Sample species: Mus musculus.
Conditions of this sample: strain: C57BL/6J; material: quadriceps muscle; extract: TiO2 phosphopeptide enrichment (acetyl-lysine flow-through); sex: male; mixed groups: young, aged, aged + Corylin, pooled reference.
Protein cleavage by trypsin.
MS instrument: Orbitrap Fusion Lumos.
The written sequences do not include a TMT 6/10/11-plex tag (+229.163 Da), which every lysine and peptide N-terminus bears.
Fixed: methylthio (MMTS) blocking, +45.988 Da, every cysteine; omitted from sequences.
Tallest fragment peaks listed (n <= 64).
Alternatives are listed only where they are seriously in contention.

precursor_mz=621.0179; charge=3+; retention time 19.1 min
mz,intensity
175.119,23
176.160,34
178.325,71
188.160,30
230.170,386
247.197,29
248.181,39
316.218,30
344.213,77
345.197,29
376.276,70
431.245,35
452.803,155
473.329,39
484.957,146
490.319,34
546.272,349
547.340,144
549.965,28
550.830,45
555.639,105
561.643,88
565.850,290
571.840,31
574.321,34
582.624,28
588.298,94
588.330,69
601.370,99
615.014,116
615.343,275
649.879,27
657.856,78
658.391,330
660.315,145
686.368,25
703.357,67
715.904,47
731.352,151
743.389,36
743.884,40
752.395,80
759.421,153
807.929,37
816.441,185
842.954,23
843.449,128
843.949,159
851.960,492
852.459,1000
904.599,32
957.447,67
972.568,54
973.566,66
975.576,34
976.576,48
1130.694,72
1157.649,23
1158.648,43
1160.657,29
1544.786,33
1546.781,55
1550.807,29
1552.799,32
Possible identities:
#1 NSDNAPEKGNK, probability 0.99
Formula: C70[13C]12H136N19[15N]3O26 | Calculated monoisotopic mass: 1860.0310 Da | Explained intensity: 48% | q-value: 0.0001 | Source protein: Bridging integrator 1 (Bin1, A0AAQ4VMS1) | Protein positions: 269-279 | Observed mass: 1860.032 Da
Peak annotations: 230.170 -> cleaved tag | 546.272 -> b3 | 658.391 -> y8^2 | 565.850 -> y6^2 | 615.343 -> prec-NH3^3 | 452.803 -> y4^2 | 759.421 -> y10^2 | 731.352 -> b5 | 660.315 -> b4 | 547.340 -> y3 | 615.014 -> prec-H2O^3 | 601.370 -> y7^2 | 657.856 -> b8^2 | 344.213 -> b1 | 1130.694 -> y6 | 376.276 -> y1 | 703.357 -> a5 | 957.447 -> b7 | 715.904 -> y9^2 | 743.389 -> b10^2 | 431.245 -> b2 | 490.319 -> y2 | 904.599 -> y4 | 316.218 -> a1 | 649.879 -> y8-NH3^2 | 686.368 -> b9^2